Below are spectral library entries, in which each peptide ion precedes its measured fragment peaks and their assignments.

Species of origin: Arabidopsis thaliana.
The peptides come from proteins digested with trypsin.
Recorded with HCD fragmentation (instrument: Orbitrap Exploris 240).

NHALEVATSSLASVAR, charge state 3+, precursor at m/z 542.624
* 110.0718 : 0.07 (Imm-H)
* 120.0811 : 1.00
* 121.0763 : 0.14
* 129.0667 : 0.07
* 129.1026 : 0.29
* 130.0656 : 0.09
* 130.0871 : 0.13
* 136.0762 : 0.31
* 141.1030 : 0.07
* 143.1184 : 0.24
* 147.1135 : 0.22
* 155.0822 : 0.06
* 157.1341 : 0.12
* 159.0925 : 0.07
* 171.1129 : 0.23
* 173.1286 : 0.13
* 174.1272 : 0.07
* 175.1195 : 0.24 (y1)
* 185.1289 : 0.08
* 185.1650 : 0.11
* 187.1435 : 0.10
* 197.1300 : 0.06
* 199.1817 : 0.07
* 201.1230 : 0.09
* 203.1210 : 0.12
* 215.1395 : 0.14
* 219.1503 : 0.07
* 223.1084 : 0.14
* 224.1069 : 0.12
* 233.1656 : 0.12
* 242.1509 : 0.08
* 244.1672 : 0.06
* 249.1598 : 0.06
* 252.1078 : 0.15 (b2)
* 288.2041 : 0.11
* 323.1497 : 0.09 (b3)
* 357.1784 : 0.08
* 368.1926 : 0.07 (b7^2)
* 400.2305 : 0.05
* 403.2291 : 0.07
* 419.2271 : 0.06
* 432.2595 : 0.21 (y4)
* 436.2313 : 0.07 (b4)
* 476.7658 : 0.10
* 497.2859 : 0.13
* 499.2744 : 0.06
* 503.2941 : 0.45 (y5)
* 511.3233 : 0.05
* 565.2731 : 0.20 (b5)
* 606.3258 : 0.08
* 608.3207 : 0.13
* 616.3812 : 0.16 (y6)
* 627.3846 : 0.06
* 664.3445 : 0.23 (b6)
* 703.4140 : 0.16 (y7)
* 712.3730 : 0.06
* 735.3831 : 0.17 (b7)
* 790.4470 : 0.15 (y8)
* 791.4324 : 0.08
* 824.4261 : 0.10
* 837.4601 : 0.06
* 855.4598 : 0.07
* 891.4876 : 0.06 (y9)
* 974.4713 : 0.05
Reliability: very high

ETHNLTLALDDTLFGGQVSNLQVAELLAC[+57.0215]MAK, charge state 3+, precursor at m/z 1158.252
* 110.0717 : 0.09 (Imm-H)
* 120.0812 : 0.53 (Imm-F)
* 129.1025 : 0.11 (y1-H2O)
* 130.0869 : 0.08 (y1-NH3)
* 147.1134 : 0.16 (y1)
* 186.0884 : 0.09 (GQ internal)
* 200.1401 : 0.14 (y2-H2O)
* 218.1507 : 0.19 (y2)
* 226.5746 : 0.13
* 226.6076 : 0.11
* 228.1351 : 0.09 (NL internal)
* 243.1086 : 0.17 (GGQ internal)
* 279.1471 : 0.10
* 315.1689 : 0.09 (QVS internal)
* 349.1919 : 0.21 (y3)
* 390.1808 : 0.20 (FGGQ internal)
* 482.1998 : 0.16 (b4)
* 509.2207 : 0.48 (y4)
* 542.2935 : 0.10
* 580.2602 : 0.69 (y5)
* 595.2869 : 0.30 (b5)
* 653.8200 : 0.24 (b12-H2O^2)
* 662.8228 : 0.24 (b12^2)
* 663.3279 : 0.26 (b12^2 iso1)
* 678.3218 : 0.19 (b6-H2O)
* 693.3460 : 0.39 (y6)
* 696.3355 : 0.27 (b6)
* 710.3613 : 0.10 (b13-H2O^2)
* 742.3973 : 0.11
* 791.4081 : 0.30 (b7-H2O)
* 803.4129 : 0.10
* 806.4312 : 0.31 (y7)
* 809.4185 : 0.34 (b7)
* 862.4443 : 0.16 (b8-H2O)
* 880.4573 : 0.56 (b8)
* 935.4701 : 0.39 (y8)
* 937.4723 : 0.11
* 975.5224 : 0.09 (b9-H2O)
* 993.5374 : 0.39 (b9)
* 1006.5099 : 1.00 (y9)
* 1018.5099 : 0.11 (y19^2)
* 1105.5767 : 0.69 (y10)
* 1108.5642 : 0.16 (b10)
* 1120.0865 : 0.12
* 1120.5759 : 0.23 (b21^2)
* 1216.6180 : 0.18 (y11-NH3)
* 1223.6038 : 0.13 (b11)
* 1233.6395 : 0.69 (y11)
* 1238.7144 : 0.20
* 1288.6249 : 0.09 (y24-NH3^2)
* 1306.6288 : 0.21 (b12-H2O)
* 1324.6486 : 0.22 (b12)
* 1346.7115 : 0.25 (y12)
* 1419.7222 : 0.22 (b13-H2O)
* 1437.7338 : 0.23 (b13)
* 1438.7196 : 0.15 (b27-NH3^2)
* 1460.7699 : 0.22 (y13)
* 1530.7916 : 0.09 (y14-NH3)
* 1547.7972 : 0.64 (y14)
* 1584.8108 : 0.22 (b14)
* 1585.7947 : 0.15
* 1646.8607 : 0.19 (y15)
* 1888.9885 : 0.10 (y18)
* 1890.9985 : 0.09
Reliability: very high

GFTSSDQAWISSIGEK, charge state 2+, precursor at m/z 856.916
* 110.0717 : 0.11
* 120.0812 : 1.00 (Imm-F)
* 129.0661 : 0.09
* 129.1026 : 0.64 (y1-H2O)
* 130.0866 : 0.15 (y1-NH3)
* 136.0763 : 0.40
* 143.0820 : 0.07
* 147.1133 : 0.33 (y1)
* 157.1335 : 0.16
* 159.0929 : 0.12 (Imm-W)
* 171.0772 : 0.10 (TS-H2O internal)
* 175.1196 : 0.10
* 177.1026 : 0.65 (a2)
* 185.1286 : 0.23
* 185.1658 : 0.09
* 186.0890 : 0.13
* 186.1258 : 0.14
* 189.0874 : 0.10 (TS internal)
* 205.0980 : 0.35 (b2)
* 218.1507 : 0.07
* 226.6033 : 0.10
* 260.1411 : 0.08
* 276.1575 : 0.08 (y2)
* 283.1454 : 0.09
* 288.1356 : 0.13 (b3-H2O)
* 306.1463 : 0.22 (b3)
* 315.2064 : 0.07
* 332.1987 : 0.09
* 333.1776 : 0.44 (y3)
* 375.1688 : 0.09 (b4-H2O)
* 391.1479 : 0.10 (TSSD internal)
* 414.2714 : 0.11
* 426.1686 : 0.11
* 446.2593 : 0.12 (y4)
* 525.7648 : 0.07
* 533.2975 : 0.21 (y5)
* 600.3163 : 0.18
* 620.3264 : 0.72 (y6)
* 713.3929 : 0.10
* 733.4161 : 0.39 (y7)
* 794.3388 : 0.08 (b8)
* 839.4073 : 0.10
* 847.4169 : 0.08
* 848.4112 : 0.09
* 876.4570 : 0.09
* 911.4049 : 0.09
* 918.4581 : 0.07
* 919.4913 : 0.59 (y8)
* 921.4877 : 0.09
* 990.5286 : 0.39 (y9)
* 991.5126 : 0.32
* 995.4854 : 0.07
* 1101.5605 : 0.08 (y10-NH3)
* 1118.5883 : 0.15 (y10)
* 1154.5486 : 0.10
* 1155.5625 : 0.11
* 1222.5498 : 0.08
* 1223.5319 : 0.09
* 1233.6154 : 0.18 (y11)
* 1320.6304 : 0.21
* 1324.6033 : 0.09
* 1407.6714 : 0.22 (y13)
* 1408.6996 : 0.14
* 1471.6667 : 0.08
Reliability: very high

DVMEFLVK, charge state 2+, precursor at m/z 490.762
* 110.0714 : 0.03
* 120.0811 : 0.38 (Imm-F)
* 121.0782 : 0.04
* 127.0872 : 0.07
* 129.1028 : 0.15 (y1-H2O)
* 130.0657 : 0.04
* 130.0870 : 0.07 (y1-NH3)
* 132.0818 : 0.02
* 136.0760 : 0.10
* 137.0724 : 0.02
* 141.1029 : 0.08
* 142.0868 : 0.08
* 142.1003 : 0.07
* 143.0971 : 0.02
* 147.1132 : 0.15 (y1)
* 157.1342 : 0.02
* 159.0917 : 0.06
* 160.0895 : 0.02
* 169.0972 : 0.06
* 169.1342 : 0.03
* 170.1316 : 0.03
* 173.1292 : 0.02
* 175.1204 : 0.05
* 183.1496 : 0.03
* 185.1642 : 0.03
* 187.0892 : 0.02
* 187.1082 : 1.00 (a2)
* 197.1296 : 0.02
* 199.1811 : 0.09
* 200.1803 : 0.02
* 215.1035 : 0.14 (b2)
* 215.1402 : 0.02
* 226.5995 : 0.06
* 227.1768 : 0.07
* 228.1733 : 0.02 (y2-H2O)
* 233.0972 : 0.02 (ME-CO internal)
* 233.1658 : 0.02 (FL-CO internal)
* 246.1822 : 0.08 (y2)
* 261.0915 : 0.10 (ME internal)
* 261.1608 : 0.03 (FL internal)
* 272.1771 : 0.04
* 275.1693 : 0.02
* 277.1220 : 0.03 (EF internal)
* 284.1413 : 0.02
* 303.1176 : 0.04
* 359.2676 : 0.04 (y3)
* 390.2034 : 0.03 (EFL internal)
* 408.1595 : 0.16 (MEF internal)
* 430.2460 : 0.04
* 444.1979 : 0.22
* 483.2513 : 0.02
* 493.2462 : 0.02
* 506.3405 : 0.07 (y4)
* 521.2448 : 0.05 (MEFL internal)
* 627.3832 : 0.02
* 635.3782 : 0.09 (y5)
* 642.3273 : 0.04
* 678.3752 : 0.04
* 679.3707 : 0.09
* 680.3691 : 0.10
* 710.3265 : 0.02
* 755.4159 : 0.03
* 766.4209 : 0.26 (y6)
* 813.4692 : 0.02
Reliability: very high